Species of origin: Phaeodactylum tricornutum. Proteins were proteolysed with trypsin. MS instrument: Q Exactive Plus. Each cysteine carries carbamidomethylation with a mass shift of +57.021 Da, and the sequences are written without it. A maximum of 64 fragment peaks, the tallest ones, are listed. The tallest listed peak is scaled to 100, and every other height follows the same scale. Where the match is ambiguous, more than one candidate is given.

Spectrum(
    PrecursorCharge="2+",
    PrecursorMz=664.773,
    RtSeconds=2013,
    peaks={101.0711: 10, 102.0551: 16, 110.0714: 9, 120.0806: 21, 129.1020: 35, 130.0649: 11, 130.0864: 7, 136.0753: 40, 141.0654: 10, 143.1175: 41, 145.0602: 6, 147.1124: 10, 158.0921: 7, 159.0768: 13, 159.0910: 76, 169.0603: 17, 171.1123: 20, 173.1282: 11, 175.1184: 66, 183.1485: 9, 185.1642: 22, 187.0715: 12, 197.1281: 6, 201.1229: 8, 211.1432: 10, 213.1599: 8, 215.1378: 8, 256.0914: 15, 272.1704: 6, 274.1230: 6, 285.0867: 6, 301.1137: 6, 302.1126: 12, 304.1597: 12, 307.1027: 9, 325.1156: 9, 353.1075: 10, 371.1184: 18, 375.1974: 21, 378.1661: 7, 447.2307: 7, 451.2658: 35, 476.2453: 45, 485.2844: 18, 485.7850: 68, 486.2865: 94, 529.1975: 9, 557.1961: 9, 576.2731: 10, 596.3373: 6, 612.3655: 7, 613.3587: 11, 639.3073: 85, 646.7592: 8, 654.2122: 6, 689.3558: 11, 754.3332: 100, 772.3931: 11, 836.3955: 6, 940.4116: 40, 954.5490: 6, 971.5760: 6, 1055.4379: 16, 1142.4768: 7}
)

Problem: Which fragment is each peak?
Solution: 102.0551 a1, 136.0753 immonium Y, 145.0602 int GS, 158.0921 y1-NH3, 159.0768 a2, 159.0910 immonium W, 169.0603 b2-H2O, 175.1184 y1, 187.0715 b2, 256.0914 b3-H2O, 302.1126 int DW, 304.1597 y2, 371.1184 b4-H2O, 375.1974 y3, 476.2453 y4, 557.1961 b5-H2O, 639.3073 y5, 754.3332 y6, 940.4116 y7, 1055.4379 y8, 1142.4768 y9

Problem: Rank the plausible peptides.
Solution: EGSDWDYTAER
How sure: 0.99

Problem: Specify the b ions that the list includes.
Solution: b2.

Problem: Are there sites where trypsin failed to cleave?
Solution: None present.

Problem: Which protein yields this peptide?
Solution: Uncharacterized protein (PTTT1_LOCUS23525, A0A8J9X434), residues 181 to 191.